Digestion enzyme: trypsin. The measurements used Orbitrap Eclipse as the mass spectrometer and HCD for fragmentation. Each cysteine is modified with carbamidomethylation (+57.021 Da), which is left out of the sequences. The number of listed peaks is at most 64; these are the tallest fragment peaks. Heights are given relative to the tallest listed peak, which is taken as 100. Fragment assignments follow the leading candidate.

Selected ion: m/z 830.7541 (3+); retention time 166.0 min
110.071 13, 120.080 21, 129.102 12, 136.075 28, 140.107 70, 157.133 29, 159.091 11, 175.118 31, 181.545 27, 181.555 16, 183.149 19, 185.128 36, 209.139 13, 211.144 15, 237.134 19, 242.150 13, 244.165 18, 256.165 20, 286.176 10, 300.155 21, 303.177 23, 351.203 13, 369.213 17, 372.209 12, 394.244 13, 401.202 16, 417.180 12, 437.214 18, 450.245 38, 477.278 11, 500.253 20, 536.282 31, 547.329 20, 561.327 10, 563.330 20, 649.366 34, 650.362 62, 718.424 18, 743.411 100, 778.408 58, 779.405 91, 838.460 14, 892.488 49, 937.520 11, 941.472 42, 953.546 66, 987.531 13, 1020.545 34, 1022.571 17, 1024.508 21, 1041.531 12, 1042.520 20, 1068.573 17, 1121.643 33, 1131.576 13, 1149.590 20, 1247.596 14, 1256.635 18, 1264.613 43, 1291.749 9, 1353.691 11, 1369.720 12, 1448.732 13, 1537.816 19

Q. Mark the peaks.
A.
m/z 175.118: y(1)+ +R
m/z 303.177: y(2)+ +Q
m/z 450.245: y(3)+ +F
m/z 563.330: y(4)+ +L
m/z 650.362: y(5)+ +S
m/z 779.405: y(6)+ +E
m/z 892.488: y(7)+ +L
m/z 1020.545: y(8)+ +Q
m/z 1149.590: y(9)+ +E
m/z 1264.613: y(10)+ +D
m/z 1448.732: y(11)+ +K(+56.03)
m/z 237.134: b(2)+ +HV
m/z 437.214: b(4)+ +AE
m/z 536.282: b(5)+ +V
m/z 649.366: b(6)+ +L
m/z 778.408: b(7)+ +E
m/z 941.472: b(8)+ +Y
m/z 1042.520: b(9)+ +T
m/z 1131.576: y(9)-H2O+
m/z 1247.596: y(10)-NH3+
m/z 1024.508: b(9)-H2O+
m/z 209.139: a(2)+
m/z 242.150: QL internal
m/z 286.176: TK(+56.03) internal
m/z 300.155: K(+56.03)D internal
m/z 401.202: TK(+56.03)D internal
m/z 110.071: Imm-H
m/z 120.080: Imm-F
m/z 136.075: Imm-Y

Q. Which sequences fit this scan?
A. HVAEVLEYTK(+56.03)DEQLESLFQR 0.90